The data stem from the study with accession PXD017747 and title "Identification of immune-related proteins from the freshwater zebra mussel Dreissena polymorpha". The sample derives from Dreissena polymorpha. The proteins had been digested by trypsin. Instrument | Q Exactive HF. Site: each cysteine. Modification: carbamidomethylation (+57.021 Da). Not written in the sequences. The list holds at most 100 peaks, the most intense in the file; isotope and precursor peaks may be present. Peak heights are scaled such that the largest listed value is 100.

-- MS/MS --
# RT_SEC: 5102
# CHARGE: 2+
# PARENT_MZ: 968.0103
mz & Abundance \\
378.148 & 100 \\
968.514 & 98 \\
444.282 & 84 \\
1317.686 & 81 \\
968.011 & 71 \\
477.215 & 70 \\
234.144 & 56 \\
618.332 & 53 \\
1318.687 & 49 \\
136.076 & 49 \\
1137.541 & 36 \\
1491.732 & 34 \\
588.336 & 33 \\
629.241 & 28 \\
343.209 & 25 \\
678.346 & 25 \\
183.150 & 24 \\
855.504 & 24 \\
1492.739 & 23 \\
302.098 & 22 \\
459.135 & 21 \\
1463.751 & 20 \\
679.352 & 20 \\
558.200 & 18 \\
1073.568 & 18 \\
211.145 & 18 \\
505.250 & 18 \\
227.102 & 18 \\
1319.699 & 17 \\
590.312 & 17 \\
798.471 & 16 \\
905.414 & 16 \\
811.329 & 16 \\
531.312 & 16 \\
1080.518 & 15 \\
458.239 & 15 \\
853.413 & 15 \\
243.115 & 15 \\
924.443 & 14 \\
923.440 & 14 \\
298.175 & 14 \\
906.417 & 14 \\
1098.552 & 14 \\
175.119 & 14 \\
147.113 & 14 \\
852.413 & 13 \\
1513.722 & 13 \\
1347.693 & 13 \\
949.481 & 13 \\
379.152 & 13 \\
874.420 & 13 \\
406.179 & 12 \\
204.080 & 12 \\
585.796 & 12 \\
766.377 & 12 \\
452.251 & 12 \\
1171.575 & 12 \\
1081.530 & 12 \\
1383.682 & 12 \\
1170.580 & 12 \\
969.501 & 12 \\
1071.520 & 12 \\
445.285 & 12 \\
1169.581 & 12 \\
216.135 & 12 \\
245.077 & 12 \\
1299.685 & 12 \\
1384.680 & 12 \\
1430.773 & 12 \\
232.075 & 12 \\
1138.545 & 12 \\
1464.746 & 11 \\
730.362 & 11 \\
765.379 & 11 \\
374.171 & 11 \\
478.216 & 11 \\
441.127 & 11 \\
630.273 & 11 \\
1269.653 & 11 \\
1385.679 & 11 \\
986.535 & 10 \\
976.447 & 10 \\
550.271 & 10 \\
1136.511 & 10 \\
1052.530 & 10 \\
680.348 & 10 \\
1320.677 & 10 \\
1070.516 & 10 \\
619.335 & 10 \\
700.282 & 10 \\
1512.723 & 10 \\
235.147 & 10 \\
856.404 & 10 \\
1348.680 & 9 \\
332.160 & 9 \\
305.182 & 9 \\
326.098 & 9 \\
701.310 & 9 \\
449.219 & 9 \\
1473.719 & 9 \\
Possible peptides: unidentified
Precursor neutral mass: 1934.006 Da